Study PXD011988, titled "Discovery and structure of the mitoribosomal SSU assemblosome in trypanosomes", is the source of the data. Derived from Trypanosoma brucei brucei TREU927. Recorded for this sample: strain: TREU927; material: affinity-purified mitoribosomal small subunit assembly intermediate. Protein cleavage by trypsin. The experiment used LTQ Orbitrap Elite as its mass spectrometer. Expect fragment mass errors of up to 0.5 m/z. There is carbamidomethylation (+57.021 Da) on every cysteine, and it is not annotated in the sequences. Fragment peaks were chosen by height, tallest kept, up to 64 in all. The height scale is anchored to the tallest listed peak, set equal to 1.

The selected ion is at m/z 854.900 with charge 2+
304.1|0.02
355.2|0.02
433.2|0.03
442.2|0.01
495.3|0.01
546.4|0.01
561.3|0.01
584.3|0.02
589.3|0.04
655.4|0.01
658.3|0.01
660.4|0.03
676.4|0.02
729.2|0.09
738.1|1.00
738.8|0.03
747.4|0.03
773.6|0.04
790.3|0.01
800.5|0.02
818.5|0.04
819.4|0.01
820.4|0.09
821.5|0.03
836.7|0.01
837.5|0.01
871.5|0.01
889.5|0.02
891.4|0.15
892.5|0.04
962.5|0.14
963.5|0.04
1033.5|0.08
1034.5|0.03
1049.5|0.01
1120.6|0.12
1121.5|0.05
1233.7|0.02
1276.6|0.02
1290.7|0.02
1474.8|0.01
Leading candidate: YAPSGLSAAACNIEER
Posterior probability: 99%
Next best: n/a
Monoisotopic mass: 1707.7886 Da
Protein: Short-chain dehydrogenase, putative (Tb08.11J15.120, Q57YP3)
Protein positions: 464-479
Order not fixed by the main ion series: P3-S4, G5-L6, E14-R16
Fragment ions:
- 433.2: y3
- 546.4: y4
- 589.3: b6
- 658.3: b7-H2O
- 660.4: y5
- 729.2: y14-H2O^2
- 738.1: y14^2
- 747.4: b8
- 773.6: y15^2
- 800.5: b9-H2O
- 818.5: b9
- 819.4: b9 M+1
- 820.4: y6
- 821.5: y6 M+1
- 871.5: b10-H2O
- 889.5: b10
- 891.4: y7
- 892.5: y7 M+1
- 962.5: y8
- 963.5: y8 M+1
- 1033.5: y9
- 1034.5: y9 M+1
- 1049.5: b11
- 1120.6: y10
- 1121.5: y10 M+1
- 1276.6: b13
- 1290.7: y12